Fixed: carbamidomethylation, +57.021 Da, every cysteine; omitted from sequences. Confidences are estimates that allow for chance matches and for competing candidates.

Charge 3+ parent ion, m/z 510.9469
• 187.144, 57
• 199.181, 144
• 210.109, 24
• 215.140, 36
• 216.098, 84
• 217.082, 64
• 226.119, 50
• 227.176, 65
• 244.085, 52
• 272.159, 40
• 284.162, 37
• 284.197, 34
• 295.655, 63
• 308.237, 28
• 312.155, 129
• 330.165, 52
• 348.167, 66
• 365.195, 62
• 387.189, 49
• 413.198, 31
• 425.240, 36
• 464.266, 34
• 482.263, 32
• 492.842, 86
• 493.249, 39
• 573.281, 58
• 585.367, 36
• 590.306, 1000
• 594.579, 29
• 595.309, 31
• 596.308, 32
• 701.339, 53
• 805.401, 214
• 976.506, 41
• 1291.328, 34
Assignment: LLDTIGISQPQW(+3.99)R
Probability: 90%
Next best: none
PTMs: oxidation to kynurenine on W12 | Molecular formula: C68H111N19O21 | Calculated monoisotopic mass: 1529.8202 Da | Intensity explained: 83% | Protein: Multifunctional protein CAD (CAD, P27708) | Protein positions: 1054-1066 | Observed mass: 1529.819 Da
Fragment ions: int TI-CO at 187.144, a2 at 199.181, int TI at 215.140, int SQ at 216.098, int DT at 217.082, int QP at 226.119, b2 at 227.176, int TIG at 272.159, int IGI at 284.197, y4^2 at 295.655, int LDT-H2O at 312.155, int LDT at 330.165, y2-NH3 at 348.167, y2 at 365.195, int DTIG at 387.189, b4-H2O at 425.240, y3 at 493.249, y4-NH3 at 573.281, y4 at 590.306, y10^2 at 595.309, y5-NH3 at 701.339, y6 at 805.401

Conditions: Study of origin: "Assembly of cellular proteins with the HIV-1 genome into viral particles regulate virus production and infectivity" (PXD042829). Organism: Homo sapiens. Experimental condition: strain: Jurkat Flp-In T-REx; material: GFP-trap immunoprecipitate from cell lysate. Digestion of the proteins employed trypsin. Data were collected on Q Exactive. Fragments with a clear isotope pattern were recalculated as singly charged ions.